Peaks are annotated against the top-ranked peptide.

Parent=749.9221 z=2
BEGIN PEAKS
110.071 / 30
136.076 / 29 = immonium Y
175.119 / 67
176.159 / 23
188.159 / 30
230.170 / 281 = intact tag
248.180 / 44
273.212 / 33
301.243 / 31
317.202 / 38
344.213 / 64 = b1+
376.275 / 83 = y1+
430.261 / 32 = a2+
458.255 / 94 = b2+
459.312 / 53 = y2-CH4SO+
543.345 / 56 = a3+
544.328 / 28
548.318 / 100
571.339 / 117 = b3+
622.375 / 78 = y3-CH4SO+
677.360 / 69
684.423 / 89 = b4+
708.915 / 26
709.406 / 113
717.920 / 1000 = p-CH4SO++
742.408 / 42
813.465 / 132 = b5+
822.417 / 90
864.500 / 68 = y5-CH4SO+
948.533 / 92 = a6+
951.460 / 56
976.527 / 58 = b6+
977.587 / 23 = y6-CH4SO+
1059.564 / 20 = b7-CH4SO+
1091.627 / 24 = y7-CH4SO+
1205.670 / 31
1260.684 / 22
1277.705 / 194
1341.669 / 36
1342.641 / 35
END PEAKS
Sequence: (tmt)-NNIIEYM(ox)K(tmt)
Chance of being right: 0.50
Alternative assignments: (tmt)-NNLLEYM(ox)K(tmt), probability 0.50
Mass alone cannot separate the I and L versions.
Precursor neutral mass: 1497.830 Da

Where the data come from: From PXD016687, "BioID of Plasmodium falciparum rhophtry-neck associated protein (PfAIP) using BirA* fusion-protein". Species sampled: Plasmodium falciparum. The sample: material: schizont-infected erythrocytes; genotype: PfAIP-2xFKBP-GFP with mCherry-FRB-BirA* ligase; extract: streptavidin enrichment of biotinylated proteins; method: TMT labelling, nanoLC-MS/MS Q Exactive Plus, positive DDA; mixed samples: rapalog-treated and untreated. The digestion used trypsin.